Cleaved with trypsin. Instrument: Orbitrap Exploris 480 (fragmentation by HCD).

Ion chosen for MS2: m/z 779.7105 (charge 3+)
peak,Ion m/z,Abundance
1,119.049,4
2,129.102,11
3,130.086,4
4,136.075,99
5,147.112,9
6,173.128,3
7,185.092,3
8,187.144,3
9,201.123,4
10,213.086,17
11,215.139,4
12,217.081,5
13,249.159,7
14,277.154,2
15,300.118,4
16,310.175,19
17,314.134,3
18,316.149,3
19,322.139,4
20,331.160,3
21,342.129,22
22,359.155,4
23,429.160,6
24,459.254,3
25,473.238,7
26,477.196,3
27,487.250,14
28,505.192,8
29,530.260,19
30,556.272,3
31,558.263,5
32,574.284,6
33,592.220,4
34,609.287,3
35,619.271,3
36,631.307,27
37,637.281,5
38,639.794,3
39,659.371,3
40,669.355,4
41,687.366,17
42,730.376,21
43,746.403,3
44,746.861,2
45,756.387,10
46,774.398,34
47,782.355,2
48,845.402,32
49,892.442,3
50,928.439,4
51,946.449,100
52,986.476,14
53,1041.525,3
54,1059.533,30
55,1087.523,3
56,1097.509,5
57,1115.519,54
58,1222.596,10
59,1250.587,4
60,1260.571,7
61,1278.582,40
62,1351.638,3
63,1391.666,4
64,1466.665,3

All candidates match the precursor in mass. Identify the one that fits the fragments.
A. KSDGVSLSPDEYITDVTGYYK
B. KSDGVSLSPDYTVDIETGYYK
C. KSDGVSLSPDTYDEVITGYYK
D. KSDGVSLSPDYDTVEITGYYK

(A)
Totals of matched b and y ions: 25 for A, 16 for B, 16 for C and 14 for D.

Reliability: 0.99
Assigned peaks: 129.102 [y1-H2O]; 130.086 [y1-NH3]; 136.075 [imm. Y]; 147.112 [y1]; 173.128 [internal SL-CO]; 185.092 [internal SP]; 187.144 [internal IT-CO]; 201.123 [internal SL]; 213.086 [internal PD]; 215.139 [internal IT]; 217.081 [internal TD]; 249.159 [internal YI-CO]; 277.154 [internal YI]; 300.118 [internal SPD]; 310.175 [y2]; 314.134 [b3-NH3]; 316.149 [internal TDV]; 322.139 [internal TGY]; 331.160 [b3]; 342.129 [internal PDE]; 359.155 [internal SDGV]; 429.160 [internal SPDE]; 459.254 [a5]; 473.238 [y3]; 487.250 [b5]; 505.192 [internal PDEY]; 530.260 [y4]; 556.272 [b6-H2O]; 558.263 [b11++]; 574.284 [b6]; 631.307 [y5]; 639.794 [b12++]; 659.371 [a7]; 669.355 [b7-H2O]; 687.366 [b7]; 730.376 [y6]; 746.403 [a8]; 746.861 [b14++]; 756.387 [b8-H2O]; 774.398 [b8]; 782.355 [y13++]; 845.402 [y7]; 928.439 [y8-H2O]; 946.449 [y8]; 986.476 [b10]; 1041.525 [y9-H2O]; 1059.533 [y9]; 1087.523 [a11]; 1097.509 [b11-H2O]; 1115.519 [b11]; 1222.596 [y10]; 1250.587 [a12]; 1260.571 [b12-H2O]; 1278.582 [b12]; 1351.638 [y11]; 1391.666 [b13]; 1466.665 [y12]